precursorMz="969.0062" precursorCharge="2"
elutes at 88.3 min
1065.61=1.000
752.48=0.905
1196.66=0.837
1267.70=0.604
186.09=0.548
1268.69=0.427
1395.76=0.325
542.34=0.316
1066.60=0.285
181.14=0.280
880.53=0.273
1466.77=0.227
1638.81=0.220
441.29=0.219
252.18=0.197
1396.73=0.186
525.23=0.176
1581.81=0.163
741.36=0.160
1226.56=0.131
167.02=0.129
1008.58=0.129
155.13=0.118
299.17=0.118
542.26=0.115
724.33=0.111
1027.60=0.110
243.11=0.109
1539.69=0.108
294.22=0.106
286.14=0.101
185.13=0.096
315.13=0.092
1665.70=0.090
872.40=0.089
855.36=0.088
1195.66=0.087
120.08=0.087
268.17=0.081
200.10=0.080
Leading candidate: ANIGDAQAMGQQPITFLR[Label:13C(6)] (0.99)
PTMs: a heavy SILAC label on R18
Molecular formula: C77[13C]6H135N25O26S
Calculated mass: 1935.9932 Da
Matched intensity: 77%
Bond coverage: 15 of 17
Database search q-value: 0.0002
Neutral mass: 1935.998 Da
Identified fragments: 120.08 (F immonium), 181.14 (y(1)), 186.09 (b(2)), 200.10 (AQ internal), 286.14 (IGD internal), 294.22 (y(2)), 299.17 (b(3)), 315.13 (DAQ internal), 441.29 (y(3)), 525.23 (b(6)-17), 542.26 (b(6)), 542.34 (y(4)), 724.33 (b(8)-17), 741.36 (b(8)), 752.48 (y(6)), 855.36 (b(9)-17), 872.40 (b(9)), 880.53 (y(7)), 1008.58 (y(8)), 1065.61 (y(9)), 1196.66 (y(10)), 1267.70 (y(11)), 1395.76 (y(12)), 1466.77 (y(13)), 1581.81 (y(14)), 1638.81 (y(15))

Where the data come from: The biological source of the sample is Homo sapiens. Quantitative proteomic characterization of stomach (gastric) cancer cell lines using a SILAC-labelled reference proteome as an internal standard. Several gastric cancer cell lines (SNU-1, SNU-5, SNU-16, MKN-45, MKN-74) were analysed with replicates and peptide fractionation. Gastric cancer cell lysates mixed with a heavy SILAC-labelled reference proteome, digested, peptides fractionated, and fractions analysed by LC-MS/MS on a Q Exactive. The sample: strain: SNU-1; material: cells; health: stomach cancer; fraction: fraction 7. Proteins were proteolysed with trypsin. Data were collected with HCD fragmentation on Q Exactive.